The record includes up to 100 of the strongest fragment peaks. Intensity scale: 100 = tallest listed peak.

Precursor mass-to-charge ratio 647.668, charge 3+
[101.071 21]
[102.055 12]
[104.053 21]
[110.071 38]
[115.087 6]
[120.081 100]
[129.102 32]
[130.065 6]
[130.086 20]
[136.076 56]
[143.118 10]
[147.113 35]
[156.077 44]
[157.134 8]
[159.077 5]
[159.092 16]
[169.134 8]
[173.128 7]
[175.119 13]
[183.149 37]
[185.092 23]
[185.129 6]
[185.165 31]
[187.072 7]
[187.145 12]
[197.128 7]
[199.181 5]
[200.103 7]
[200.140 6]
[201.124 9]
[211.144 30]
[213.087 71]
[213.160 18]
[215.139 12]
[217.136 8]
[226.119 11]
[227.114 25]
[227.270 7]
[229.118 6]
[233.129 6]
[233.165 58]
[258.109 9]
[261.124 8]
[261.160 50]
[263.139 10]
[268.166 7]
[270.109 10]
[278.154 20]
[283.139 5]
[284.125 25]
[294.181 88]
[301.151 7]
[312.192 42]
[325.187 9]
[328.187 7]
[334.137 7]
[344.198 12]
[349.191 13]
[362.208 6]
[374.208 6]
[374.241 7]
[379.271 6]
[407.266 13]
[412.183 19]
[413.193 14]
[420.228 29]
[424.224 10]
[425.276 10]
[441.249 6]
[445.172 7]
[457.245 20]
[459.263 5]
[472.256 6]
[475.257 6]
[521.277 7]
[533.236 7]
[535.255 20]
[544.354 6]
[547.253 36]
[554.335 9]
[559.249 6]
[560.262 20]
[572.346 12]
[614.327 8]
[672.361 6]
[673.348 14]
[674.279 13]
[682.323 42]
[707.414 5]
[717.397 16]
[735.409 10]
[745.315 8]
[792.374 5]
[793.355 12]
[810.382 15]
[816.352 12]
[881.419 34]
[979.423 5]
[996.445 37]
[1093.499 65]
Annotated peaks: y1 +K 147.11; y2 +M 278.15; y3 +A 349.19; y4 +A 420.23; y5 +D 535.26; y6 +F 682.32; y7 +Q 810.38; y8 +A 881.42; y9 +D 996.45; y10 +P 1093.50; y10^2 547.25; b2 +FL 261.16; b3 +Y 424.22; b4 +P 521.28; b6 +LT 735.41; y1-18 129.10; y1-17 130.09; y2-17 261.12; y7-18 792.37; y7-17 793.36; y9-17 979.42; b6-18 717.40; a2 233.17; a6 707.41; int DA-28 159.08; int PL-28 183.15; int PD-28 185.09; int DA 187.07; int LT-28 187.15; int LT-18 197.13; int AQ 200.10; int PL 211.14; int PD 213.09; int LT 215.14; int DAA 258.11; int PDA 284.13; int PLT-18 294.18; int PLT 312.19; int FDA 334.14; int LYP 374.21; int PDAQ 412.18; int PLTI 425.28; int YPLT 475.26; int PDAQF 559.25; int PDAQFD 674.28; imm. Q 101.07; imm. M 104.05; imm. F 120.08; imm. Y 136.08
Plausible peptides:
- FLYPLTIPDAQFDAAMK - very strong, 99%
Modifications: none | Elemental formula: C92H137N19O25S | Share of listed intensity explained: 69% | Backbone bonds with an ion: 14 of 16 | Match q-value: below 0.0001 | Residues the ladder does not order: F1-L2, L5-T6

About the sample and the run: The peptides result from digestion with trypsin. Fragmentation mode: HCD.